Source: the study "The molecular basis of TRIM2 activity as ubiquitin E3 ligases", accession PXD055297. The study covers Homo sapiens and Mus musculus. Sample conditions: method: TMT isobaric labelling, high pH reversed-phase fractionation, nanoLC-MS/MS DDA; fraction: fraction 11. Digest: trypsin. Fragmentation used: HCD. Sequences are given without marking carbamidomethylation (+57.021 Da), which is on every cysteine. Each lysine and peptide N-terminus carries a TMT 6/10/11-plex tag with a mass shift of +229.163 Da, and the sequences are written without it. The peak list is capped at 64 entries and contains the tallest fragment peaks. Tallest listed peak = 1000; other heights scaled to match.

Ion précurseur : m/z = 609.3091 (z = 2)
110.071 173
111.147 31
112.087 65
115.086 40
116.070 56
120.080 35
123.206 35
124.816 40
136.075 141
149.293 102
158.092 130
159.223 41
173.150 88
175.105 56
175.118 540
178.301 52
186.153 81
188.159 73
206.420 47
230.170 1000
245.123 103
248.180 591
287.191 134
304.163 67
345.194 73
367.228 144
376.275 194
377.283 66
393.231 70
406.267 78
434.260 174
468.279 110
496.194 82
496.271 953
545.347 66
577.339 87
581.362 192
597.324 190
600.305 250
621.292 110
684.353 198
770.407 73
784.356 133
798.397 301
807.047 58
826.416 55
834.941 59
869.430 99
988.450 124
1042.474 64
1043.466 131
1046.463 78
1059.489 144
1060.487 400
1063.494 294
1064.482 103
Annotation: 175.118 (y1); 621.292 (y6); 784.356 (y7); 287.191 (b1); 434.260 (b2); 597.324 (b3); 684.353 (b4); 798.397 (b5); 869.430 (b6); 158.092 (y1-NH3); 245.123 (y2-NH3); 406.267 (a2); 600.305 (p-H2O^2+); 112.087 (imm R-NH3); 120.080 (imm F); 136.075 (imm Y); 230.170 (whole tag)
Ranked matches: {"GFYSNASSR": "99%"}
Elemental formula: C50[13C]4H81N14[15N]O17 | Calculated mass: 1216.6039 Da | Error: -0.2 ppm | Intensity explained: 41% | Bonds covered: 7 of 8 | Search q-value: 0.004 | Observed mass: 1216.604 Da | Stretches of unproven order: none